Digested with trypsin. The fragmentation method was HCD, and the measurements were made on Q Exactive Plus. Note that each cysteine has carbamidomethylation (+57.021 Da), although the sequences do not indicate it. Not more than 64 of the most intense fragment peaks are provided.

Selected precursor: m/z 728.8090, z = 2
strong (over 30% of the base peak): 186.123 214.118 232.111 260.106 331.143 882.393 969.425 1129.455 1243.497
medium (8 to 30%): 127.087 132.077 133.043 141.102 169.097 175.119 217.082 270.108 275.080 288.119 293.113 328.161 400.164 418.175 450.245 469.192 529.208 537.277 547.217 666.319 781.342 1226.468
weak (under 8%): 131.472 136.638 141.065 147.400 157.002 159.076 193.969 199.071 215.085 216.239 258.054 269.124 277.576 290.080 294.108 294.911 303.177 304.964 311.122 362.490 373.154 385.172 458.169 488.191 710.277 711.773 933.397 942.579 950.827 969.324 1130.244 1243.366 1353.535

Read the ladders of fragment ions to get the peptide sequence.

With a charge of 2+, the precursor at m/z 728.8090 amounts to 1455.603 Da as a neutral molecule.

Reading the y ions from the C-terminus, with water plus a proton (19.018) as the start:
y1 175.119: +156.101 = R
y2 303.177: +128.058 = Q
y3 450.245: +147.068 = F
y4 537.277: +87.032 = S
y5 666.319: +129.042 = E
y6 781.342: +115.023 = D
y7 882.393: +101.051 = T
y8 969.425: +87.032 = S
y9 1129.455: +160.030 = C(+57.02)
y10 1243.497: +114.042 = N
Remainder from the last y ion to MH+: 213.11 = a gap that fits G + R, or N + V (order open)

The b ions, taken from the N-terminus, build up from a proton (1.007):
b2 214.118: +213.111 = a gap that fits G + R, or N + V (order open)
b3 328.161: +114.043 = N
b4 488.191: +160.030 = C(+57.02)

These steps get as far as (213.111 Da)NCSTDESFQR, leaving the gaps open.

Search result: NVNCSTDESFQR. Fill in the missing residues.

NV weighs 213.111, for the gap of 213.111.
Its calculated mass is 1455.605 Da, and the precursor gives 1455.603.

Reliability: very strong
What each peak is:
Imm-C(cam)	133.043
y_1	175.119
a_2	186.123
internal-TD-H2O	199.071
b_2	214.118
internal-TD	217.082
internal-NC	275.080
y_2	303.177
b_3	328.161
y_3	450.245
b_4	488.191
y_4	537.277
y_5	666.319
y_6	781.342
y_7	882.393
y_8	969.425
y_9	1129.455
y_10-NH3	1226.468
y_10	1243.497